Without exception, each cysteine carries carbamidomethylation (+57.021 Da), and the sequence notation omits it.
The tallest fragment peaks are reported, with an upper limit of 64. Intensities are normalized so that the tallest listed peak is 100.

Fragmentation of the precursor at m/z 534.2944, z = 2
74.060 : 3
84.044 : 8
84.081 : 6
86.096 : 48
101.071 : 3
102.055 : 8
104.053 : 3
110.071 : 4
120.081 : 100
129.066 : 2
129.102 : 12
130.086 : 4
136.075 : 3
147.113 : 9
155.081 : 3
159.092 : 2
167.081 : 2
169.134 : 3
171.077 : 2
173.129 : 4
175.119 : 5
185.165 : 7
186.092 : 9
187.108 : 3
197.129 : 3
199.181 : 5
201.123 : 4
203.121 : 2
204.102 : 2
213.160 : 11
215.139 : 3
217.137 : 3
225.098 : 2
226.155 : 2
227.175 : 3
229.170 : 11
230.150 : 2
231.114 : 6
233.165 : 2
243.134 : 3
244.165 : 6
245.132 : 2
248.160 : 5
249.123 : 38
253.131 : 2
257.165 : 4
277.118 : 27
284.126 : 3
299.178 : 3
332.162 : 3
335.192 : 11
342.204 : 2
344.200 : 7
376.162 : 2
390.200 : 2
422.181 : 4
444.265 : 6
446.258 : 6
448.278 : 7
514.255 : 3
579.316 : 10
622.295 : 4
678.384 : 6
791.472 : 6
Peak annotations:
mz,ion
147.113,y1
248.160,y2
335.192,y3
448.278,y4
579.316,y5
678.384,y6
791.472,y7
277.118,b2
390.200,b3
129.102,y1-H2O
130.086,y1-NH3
230.150,y2-H2O
249.123,a2
173.129,int(LS-CO)
185.165,int(LV-CO)
201.123,int(LS)
203.121,int(VM-CO)
213.160,int(LV)
215.139,int(EL-CO)
217.137,int(ML-CO)
231.114,int(VM)
243.134,int(EL)
245.132,int(ML)
332.162,int(MLS)
342.204,int(ELV)
344.200,int(LVM)
74.060,imm T
84.044,imm E-H2O
84.081,imm K-NH3
86.096,imm L/I
102.055,imm E
104.053,imm M
120.081,imm F
Candidate: FELVMLSTK, probability 0.99
PTMs: none
Formula: C49H82N10O14S
Monoisotopic mass: 1066.5733 Da
Share of listed intensity explained: 76%
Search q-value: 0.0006
Residues the ladder does not order: F1-E2

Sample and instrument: The proteins underwent trypsin digestion. The peptide ions were fragmented by HCD; the mass spectrometer was Q Exactive.